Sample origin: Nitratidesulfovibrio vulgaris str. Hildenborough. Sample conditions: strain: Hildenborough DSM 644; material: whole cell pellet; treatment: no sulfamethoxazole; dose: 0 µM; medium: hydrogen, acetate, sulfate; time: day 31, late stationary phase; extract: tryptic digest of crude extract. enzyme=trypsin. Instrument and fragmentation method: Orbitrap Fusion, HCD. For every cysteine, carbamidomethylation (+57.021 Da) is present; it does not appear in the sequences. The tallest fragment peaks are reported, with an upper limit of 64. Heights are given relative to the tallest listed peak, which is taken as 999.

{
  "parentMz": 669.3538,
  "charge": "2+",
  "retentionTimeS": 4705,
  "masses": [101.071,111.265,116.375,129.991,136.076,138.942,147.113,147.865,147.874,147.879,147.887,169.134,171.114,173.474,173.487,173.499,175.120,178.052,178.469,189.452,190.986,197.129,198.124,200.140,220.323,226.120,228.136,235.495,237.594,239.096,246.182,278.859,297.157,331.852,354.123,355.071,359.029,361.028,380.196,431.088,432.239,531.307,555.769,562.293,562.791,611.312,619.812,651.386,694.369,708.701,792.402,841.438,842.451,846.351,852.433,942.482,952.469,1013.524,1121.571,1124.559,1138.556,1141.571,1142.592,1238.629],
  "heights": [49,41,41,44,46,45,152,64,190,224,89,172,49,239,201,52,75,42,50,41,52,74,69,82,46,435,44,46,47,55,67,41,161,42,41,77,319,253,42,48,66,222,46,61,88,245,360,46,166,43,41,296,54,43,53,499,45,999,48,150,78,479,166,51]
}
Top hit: VPQATFYVWAR (0.99)
Theoretical neutral mass: 1336.6928 Da; Precursor error: +0.2 ppm; Intensity explained: 57%; Bond coverage: 9 of 10; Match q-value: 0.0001; Source protein: LL-diaminopimelate aminotransferase (dapL, Q72BI1); Location: 321-331; Taxon: Nitratidesulfovibrio vulgaris
Assigned peaks:
- 175.120: y_1
- 432.239: y_3
- 531.307: y_4
- 694.369: y_5
- 841.438: y_6
- 942.482: y_7
- 1013.524: y_8
- 1141.571: y_9
- 1238.629: y_10
- 619.812: y_10^2
- 197.129: b_2
- 1124.559: y_9-17
- 562.293: y_9-18^2
- 562.791: y_9-17^2
- 611.312: y_10-17^2
- 169.134: a_2
- 198.124: PQ-28 internal
- 226.120: PQ internal
- 297.157: PQA internal
- 101.071: imm. Q
- 136.076: imm. Y